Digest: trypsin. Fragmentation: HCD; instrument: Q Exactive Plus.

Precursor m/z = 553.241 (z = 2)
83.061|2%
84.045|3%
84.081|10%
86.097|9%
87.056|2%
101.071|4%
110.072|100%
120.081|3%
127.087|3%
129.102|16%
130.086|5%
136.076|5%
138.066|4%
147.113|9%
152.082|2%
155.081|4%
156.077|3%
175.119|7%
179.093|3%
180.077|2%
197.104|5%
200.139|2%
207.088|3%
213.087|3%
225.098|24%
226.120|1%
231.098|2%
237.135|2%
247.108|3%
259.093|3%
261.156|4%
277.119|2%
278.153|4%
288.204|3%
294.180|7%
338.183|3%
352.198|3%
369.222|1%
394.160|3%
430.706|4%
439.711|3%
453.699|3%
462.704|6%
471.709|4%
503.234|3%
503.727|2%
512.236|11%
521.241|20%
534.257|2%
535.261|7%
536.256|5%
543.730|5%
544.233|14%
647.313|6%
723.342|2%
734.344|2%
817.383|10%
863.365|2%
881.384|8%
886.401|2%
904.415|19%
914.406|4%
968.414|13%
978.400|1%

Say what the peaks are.
- 110.07: imm. H
- 225.10: b2
- 521.24: prec-CH4SO++
- 904.42: y8-CH4SO
- 544.23: prec-H2O++
- 968.41: y8
- 817.38: y7-CH4SO
- 881.38: y7
- 647.31: y5
- 462.70: b8++
- 136.08: imm. Y
- 197.10: a2
- 213.09: int PD
- 453.70: b8-H2O++
- 394.16: y3
- 207.09: b2-H2O
- 863.37: y7-H2O

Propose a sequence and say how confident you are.
HSSM(+15.99)PRPDY
ID confidence: high